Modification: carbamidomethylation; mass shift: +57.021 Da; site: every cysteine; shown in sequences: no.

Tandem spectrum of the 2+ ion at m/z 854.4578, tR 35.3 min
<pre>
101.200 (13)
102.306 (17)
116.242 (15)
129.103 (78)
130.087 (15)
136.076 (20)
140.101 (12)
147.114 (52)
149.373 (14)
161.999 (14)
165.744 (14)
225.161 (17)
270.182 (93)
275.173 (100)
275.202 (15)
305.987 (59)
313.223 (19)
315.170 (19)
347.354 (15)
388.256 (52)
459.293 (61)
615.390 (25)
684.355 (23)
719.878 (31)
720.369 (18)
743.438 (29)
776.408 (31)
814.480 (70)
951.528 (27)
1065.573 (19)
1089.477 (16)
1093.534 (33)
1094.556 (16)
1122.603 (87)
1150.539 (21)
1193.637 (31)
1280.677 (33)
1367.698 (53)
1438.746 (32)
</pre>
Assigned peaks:
- y_1, 147.114
- y_3, 275.173
- y_4, 388.256
- y_5, 459.293
- y_7, 615.390
- y_8, 743.438
- y_9, 814.480
- y_10, 951.528
- y_11, 1065.573
- y_12, 1122.603
- y_13, 1193.637
- y_14, 1280.677
- y_15, 1367.698
- y_15²⁺, 684.355
- y_16, 1438.746
- y_16²⁺, 719.878
- y_17²⁺, 776.408
- b_3, 270.182
- b_12, 1093.534
- b_13, 1150.539
- y_1-NH3, 130.087
- a_2, 129.103
Best hit: GVIASSAGNHAQGVALGAK
Conf.: high
PTMs: none | Formula: C72H122N24O24 | Explained intensity: 76% | Backbone bonds with an ion: 16 of 18 | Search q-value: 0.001 | Residues whose order the peaks leave open: G1-V2, G17-A18

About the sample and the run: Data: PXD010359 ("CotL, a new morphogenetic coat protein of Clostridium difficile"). Species of origin: Clostridioides difficile 630. Recorded for this sample: strain: 630; material: spores; extract: total spore proteins, urea 8 M. Digested with trypsin. The measurements used Q Exactive HF as the mass spectrometer and HCD for fragmentation.